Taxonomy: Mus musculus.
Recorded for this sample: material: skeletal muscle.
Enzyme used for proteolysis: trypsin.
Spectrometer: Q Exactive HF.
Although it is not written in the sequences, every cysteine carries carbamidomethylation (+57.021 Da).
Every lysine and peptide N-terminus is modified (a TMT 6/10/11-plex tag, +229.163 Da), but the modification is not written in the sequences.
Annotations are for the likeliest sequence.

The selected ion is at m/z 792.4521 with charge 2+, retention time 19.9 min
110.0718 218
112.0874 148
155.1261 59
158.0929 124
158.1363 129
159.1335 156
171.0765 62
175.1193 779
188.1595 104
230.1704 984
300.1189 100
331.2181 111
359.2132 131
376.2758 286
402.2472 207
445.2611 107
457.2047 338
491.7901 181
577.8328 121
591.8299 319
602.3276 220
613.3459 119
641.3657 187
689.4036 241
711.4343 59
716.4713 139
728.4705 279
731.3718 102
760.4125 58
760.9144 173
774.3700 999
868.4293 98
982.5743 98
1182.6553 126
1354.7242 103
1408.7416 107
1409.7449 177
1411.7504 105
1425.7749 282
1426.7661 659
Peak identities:
immonium H	110.0718
immonium R-NH3	112.0874
y1-NH3	158.0929
y1	175.1193
tag ion	230.1704
a1	331.2181
b1	359.2132
y3	402.2472
b4^2+	491.7901
b6^2+	591.8299
y5	602.3276
y8^2+	613.3459
b7^2+	641.3657
b2	716.4713
y6	731.3718
y7	868.4293
b4	982.5743
b6	1182.6553
Best hit: EKHEAEVQR
Match probability: 99%
Elemental formula: C62[13C]8H116N18[15N]2O21
Monoisotopic mass: 1582.8833 Da
Error: +4.0 ppm
Bonds covered: 7 of 8
Protein: Nestin (Nes, Q6P5H2)
Position in protein: 73-81
Organism: Mus musculus
Precursor neutral mass: 1582.890 Da
Order not fixed by the main ion series: A5-E6